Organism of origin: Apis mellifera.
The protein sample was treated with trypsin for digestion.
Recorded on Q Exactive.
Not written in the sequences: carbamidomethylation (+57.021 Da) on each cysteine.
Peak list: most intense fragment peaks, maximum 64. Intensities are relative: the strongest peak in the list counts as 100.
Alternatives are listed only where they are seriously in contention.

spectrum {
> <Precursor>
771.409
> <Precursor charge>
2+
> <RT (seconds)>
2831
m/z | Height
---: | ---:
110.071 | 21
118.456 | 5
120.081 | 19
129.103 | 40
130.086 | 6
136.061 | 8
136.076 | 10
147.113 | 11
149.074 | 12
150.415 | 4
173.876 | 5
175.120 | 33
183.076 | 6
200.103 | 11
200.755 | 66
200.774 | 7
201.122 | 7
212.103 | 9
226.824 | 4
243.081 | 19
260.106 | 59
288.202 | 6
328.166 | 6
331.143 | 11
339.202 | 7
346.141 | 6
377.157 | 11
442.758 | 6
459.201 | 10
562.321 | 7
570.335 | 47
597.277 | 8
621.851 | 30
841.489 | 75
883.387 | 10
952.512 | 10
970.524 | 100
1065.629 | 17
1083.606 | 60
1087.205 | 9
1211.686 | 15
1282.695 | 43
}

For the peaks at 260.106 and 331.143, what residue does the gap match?
Gap: 71.037 | Match: alanine (A) | Residue mass: 71.037

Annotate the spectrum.
175.12 y(1) +R, 570.34 y(5), 841.49 y(8) +GTL, 970.52 y(9) +E, 1083.61 y(10) +I, 1211.69 y(11) +Q, 1282.70 y(12) +A, 260.11 b(2) +MQ, 331.14 b(3) +A, 459.20 b(4) +Q, 952.51 y(9)-H2O, 243.08 b(2)-NH3, 200.10 int(QA), 339.20 int(LPQ)

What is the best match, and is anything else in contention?
MQAQIEGTLPQLGR
Est. probability: 99%

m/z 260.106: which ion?
Peak m/z 260.106 -> b(2): the first 2 residues (MQ), charge 1+.